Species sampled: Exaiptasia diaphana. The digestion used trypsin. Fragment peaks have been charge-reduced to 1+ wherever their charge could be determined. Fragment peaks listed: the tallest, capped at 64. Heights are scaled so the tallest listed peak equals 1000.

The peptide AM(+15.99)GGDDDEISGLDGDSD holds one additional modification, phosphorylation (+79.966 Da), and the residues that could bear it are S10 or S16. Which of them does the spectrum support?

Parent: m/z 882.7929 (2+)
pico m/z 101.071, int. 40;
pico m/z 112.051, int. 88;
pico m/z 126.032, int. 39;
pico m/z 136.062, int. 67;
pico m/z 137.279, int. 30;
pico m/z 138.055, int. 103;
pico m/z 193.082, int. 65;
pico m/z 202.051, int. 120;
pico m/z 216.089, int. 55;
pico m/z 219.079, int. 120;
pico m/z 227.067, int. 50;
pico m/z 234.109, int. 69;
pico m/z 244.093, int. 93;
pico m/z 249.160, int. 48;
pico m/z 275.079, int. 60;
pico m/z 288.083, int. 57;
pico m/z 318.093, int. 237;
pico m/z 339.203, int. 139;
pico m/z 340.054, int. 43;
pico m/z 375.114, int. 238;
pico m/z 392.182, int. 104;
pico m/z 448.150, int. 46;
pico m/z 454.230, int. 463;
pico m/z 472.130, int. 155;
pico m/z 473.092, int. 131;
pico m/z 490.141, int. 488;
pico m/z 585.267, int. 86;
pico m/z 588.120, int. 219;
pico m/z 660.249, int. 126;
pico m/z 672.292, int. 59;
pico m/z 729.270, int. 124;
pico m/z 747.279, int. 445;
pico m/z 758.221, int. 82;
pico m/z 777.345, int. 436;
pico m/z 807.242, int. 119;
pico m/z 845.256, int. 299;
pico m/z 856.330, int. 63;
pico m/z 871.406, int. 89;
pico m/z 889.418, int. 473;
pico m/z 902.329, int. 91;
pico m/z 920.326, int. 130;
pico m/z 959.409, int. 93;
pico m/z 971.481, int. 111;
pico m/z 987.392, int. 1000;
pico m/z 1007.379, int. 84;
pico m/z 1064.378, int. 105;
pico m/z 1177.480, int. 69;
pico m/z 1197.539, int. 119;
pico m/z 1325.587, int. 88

The signal assigned to y4 at 473.092, y5 at 588.120 and b11 at 1064.378 is compatible with S16 and not with S10. AM(+15.99)GGDDDEISGLDGDS(+79.97)D, modified at S16.

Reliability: high
Interpreted peaks:
| m/z | ion |
|---|---|
| 219.08 | b2 |
| 288.08 | int GDD |
| 318.09 | y3-H3PO4 |
| 340.05 | int GDS(+79.97) |
| 375.11 | y4-H3PO4 |
| 448.15 | b5 |
| 473.09 | y4 |
| 490.14 | y5-H3PO4 |
| 588.12 | y5 |
| 660.25 | y7-H3PO4 |
| 747.28 | y8-H3PO4 |
| 758.22 | y7 |
| 807.24 | b8 |
| 845.26 | y8 |
| 856.33 | b9-CH4SO |
| 902.33 | b9-H2O |
| 920.33 | b9 |
| 1007.38 | b10 |
| 1064.38 | b11 |
| 1177.48 | b12 |